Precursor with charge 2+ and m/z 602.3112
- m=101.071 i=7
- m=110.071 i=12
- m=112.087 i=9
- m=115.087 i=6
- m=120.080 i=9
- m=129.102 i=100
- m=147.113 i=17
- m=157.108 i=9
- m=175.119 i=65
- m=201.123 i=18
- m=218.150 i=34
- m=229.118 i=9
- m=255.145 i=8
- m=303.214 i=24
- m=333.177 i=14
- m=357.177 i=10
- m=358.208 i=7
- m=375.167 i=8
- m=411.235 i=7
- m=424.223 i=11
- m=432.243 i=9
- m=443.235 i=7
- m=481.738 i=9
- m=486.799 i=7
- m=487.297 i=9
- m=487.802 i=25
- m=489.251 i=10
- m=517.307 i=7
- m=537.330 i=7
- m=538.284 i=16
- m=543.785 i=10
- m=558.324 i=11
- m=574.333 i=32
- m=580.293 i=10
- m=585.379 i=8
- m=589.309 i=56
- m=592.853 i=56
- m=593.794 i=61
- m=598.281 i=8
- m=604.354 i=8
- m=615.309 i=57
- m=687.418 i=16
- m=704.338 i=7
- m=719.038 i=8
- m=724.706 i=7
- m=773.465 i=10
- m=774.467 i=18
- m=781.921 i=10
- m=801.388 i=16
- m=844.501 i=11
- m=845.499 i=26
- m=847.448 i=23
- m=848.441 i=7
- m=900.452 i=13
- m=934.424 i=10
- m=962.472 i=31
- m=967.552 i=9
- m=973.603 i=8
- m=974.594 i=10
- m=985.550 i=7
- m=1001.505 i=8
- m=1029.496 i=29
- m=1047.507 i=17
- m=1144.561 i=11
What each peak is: y(1) 175.12 | y(4) 589.31 | y(5) 704.34 | y(7) 934.42 | y(8) 1047.51 | b(5) 615.31 | b(6) 801.39 | b(7) 900.45 | b(8) 1029.50 | y(1)-H2O 157.11 | b(5)-NH3 598.28 | a(8) 1001.51 | prec-NH3^2+ 593.79 | Imm-R-NH3 112.09
Shortlist: {"RLTEDWVER": "99%"}
Chemical formula: C52H82N16O17
Monoisotopic mass: 1202.6044 Da
Precursor error: +2.9 ppm
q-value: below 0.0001
Organism: Akkermansia muciniphila
Neutral mass: 1202.608 Da
Stretches of unproven order: T3-E4

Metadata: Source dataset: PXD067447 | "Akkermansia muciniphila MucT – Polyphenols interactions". The sample analysed here came from Akkermansia muciniphila ATCC BAA-835. Sample details: strain: MucT (ATCC BAA-835); material: cells; medium: basal medium; treatment: vehicle control; time: 12 h. Proteins were cut into peptides with trypsin. MS/MS on Orbitrap Exploris 480, fragmentation by HCD.